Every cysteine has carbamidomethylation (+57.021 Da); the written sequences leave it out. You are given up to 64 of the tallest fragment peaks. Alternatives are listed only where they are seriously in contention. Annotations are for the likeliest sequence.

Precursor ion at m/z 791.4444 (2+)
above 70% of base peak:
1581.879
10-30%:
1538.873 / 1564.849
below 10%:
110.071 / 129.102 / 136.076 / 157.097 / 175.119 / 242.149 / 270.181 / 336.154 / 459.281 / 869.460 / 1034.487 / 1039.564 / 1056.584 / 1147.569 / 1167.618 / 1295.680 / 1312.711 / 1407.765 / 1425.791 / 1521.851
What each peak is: 129.102: a1, 157.097: b1, 175.119: y1, 270.181: b2, 459.281: y4, 869.460: y8-NH3, 1039.564: y10-NH3, 1056.584: y10, 1167.618: y11-NH3, 1295.680: y12-NH3, 1312.711: y12, 1407.765: b13, 1425.791: y13, 1581.879: prec
Sequence: (carb)-LLQQGLAQVEAGRR
Reliability: 40%
Next best: anything else (prob. 60%)
Neutral mass: 1580.874 Da

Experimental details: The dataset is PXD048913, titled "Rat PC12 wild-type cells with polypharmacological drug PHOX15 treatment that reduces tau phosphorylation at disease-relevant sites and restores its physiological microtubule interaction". Biological source: Rattus norvegicus. Enzyme used for proteolysis: trypsin. Which instrument? Q Exactive.